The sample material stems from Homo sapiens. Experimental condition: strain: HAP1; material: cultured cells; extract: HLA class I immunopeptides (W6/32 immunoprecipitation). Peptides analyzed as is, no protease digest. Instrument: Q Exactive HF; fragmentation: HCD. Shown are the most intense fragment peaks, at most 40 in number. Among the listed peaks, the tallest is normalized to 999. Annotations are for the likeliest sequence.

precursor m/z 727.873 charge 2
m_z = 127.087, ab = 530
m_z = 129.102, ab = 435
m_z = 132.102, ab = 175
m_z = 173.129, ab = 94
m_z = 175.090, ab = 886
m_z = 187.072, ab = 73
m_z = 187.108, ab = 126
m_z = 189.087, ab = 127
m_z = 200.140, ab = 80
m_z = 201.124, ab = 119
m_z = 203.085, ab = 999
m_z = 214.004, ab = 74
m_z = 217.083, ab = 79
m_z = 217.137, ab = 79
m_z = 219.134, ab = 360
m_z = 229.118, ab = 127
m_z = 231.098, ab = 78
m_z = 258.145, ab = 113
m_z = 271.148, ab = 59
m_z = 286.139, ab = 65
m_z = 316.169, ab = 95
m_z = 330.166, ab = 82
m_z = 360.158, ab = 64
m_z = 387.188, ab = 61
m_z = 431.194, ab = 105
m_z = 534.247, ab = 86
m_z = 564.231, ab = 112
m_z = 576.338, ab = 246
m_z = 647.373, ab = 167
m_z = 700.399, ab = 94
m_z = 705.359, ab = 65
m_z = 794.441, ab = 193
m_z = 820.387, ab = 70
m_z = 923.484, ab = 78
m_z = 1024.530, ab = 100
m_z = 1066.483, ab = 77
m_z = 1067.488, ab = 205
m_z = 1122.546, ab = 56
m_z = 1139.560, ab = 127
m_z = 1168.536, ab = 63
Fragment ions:
132.102 y1+
219.134 y2+
576.338 y5+
647.373 y6+
794.441 y7+
923.484 y8+
1024.530 y9+
1139.560 y10+
203.085 b2+
316.169 b3+
431.194 b4+
201.124 y2-H2O+
175.090 a2+
189.087 internal TS
200.140 internal AK
217.083 internal DT
229.118 internal ID
231.098 internal TE
330.166 internal IDT
360.158 internal MID
Peptide: AMIDTEFAKQTSL (very likely, 90%)
PTMs: none; Elemental formula: C63H103N15O22S; Calculated monoisotopic mass: 1453.7123 Da; Intensity explained: 63%; Backbone bonds with an ion: 9 of 12; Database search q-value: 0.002; Precursor neutral mass: 1453.731 Da